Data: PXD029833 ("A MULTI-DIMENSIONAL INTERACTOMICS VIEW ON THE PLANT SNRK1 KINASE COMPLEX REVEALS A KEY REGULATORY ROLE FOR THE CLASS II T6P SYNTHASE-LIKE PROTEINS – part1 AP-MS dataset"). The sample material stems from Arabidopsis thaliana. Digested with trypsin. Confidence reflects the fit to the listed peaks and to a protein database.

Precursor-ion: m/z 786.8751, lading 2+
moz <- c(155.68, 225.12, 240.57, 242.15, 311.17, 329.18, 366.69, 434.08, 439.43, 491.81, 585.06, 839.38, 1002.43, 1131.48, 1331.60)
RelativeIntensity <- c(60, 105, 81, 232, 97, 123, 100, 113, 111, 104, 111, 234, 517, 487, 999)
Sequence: IQSLEYYNQQMR
Confidence: 90%
PTMs: none; Chemical formula: C68H105N19O22S; Mass error: -2.9 ppm; Intensity explained: 80%; Taxon: Arabidopsis thaliana; Residues whose order the peaks leave open: I1-Q2, Y7-R12
What each peak is: 225.12 b2-NH3, 242.15 b2, 311.17 b3-H2O, 329.18 b3, 839.38 y6, 1002.43 y7, 1131.48 y8, 1331.60 y10